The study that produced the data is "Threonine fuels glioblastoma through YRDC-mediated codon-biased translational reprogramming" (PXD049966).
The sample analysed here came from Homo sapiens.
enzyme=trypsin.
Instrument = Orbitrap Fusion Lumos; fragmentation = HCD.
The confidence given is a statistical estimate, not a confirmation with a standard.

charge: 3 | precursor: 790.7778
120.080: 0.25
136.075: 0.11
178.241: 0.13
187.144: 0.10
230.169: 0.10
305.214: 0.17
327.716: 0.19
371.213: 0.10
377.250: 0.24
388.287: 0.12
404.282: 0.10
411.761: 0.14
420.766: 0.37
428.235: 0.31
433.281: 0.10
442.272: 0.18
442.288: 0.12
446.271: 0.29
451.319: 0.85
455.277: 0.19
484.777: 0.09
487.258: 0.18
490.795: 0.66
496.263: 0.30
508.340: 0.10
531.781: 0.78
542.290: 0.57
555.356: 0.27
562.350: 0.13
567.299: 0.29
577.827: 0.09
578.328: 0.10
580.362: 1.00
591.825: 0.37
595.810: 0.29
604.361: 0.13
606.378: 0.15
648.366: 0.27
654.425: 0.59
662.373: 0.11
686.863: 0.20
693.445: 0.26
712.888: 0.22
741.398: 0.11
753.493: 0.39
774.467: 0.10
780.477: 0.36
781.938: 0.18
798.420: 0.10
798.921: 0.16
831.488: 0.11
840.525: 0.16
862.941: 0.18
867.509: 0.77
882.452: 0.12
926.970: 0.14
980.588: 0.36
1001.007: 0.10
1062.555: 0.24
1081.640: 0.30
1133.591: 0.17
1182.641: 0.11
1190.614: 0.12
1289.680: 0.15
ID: [+304.2071]-HIVVSC[+47.9847]AAGVTISSIEK[+304.2071]
Match confidence: very likely, 90%
Close rivals: none in contention
Mods: a TMTpro tag on the N-terminus, trioxidation on C6 and a TMTpro tag on K17 | Precursor error: -0.2 ppm | Organism: Homo sapiens | Neutral mass: 2369.312 Da
Assigned peaks: y2 at 580.36, y1 at 451.32, b7^2+ at 531.78, y5 at 867.51, y6^2+ at 490.80, b3 at 654.43, b4 at 753.49, b5^2+ at 420.77, y4 at 780.48, y6 at 980.59, y7 at 1081.64, b6^2+ at 496.26, b8^2+ at 567.30, b9^2+ at 595.81, b2 at 555.36, y3 at 693.45, b4^2+ at 377.25, b7 at 1062.56, b11-H2O^2+ at 686.86, b3^2+ at 327.72, b6-H2O^2+ at 487.26, b1 at 442.27, b8 at 1133.59, whole tag at 305.21, b5 at 840.53, b10 at 1289.68, b5-H2O^2+ at 411.76, y2-H2O at 562.35, b9 at 1190.61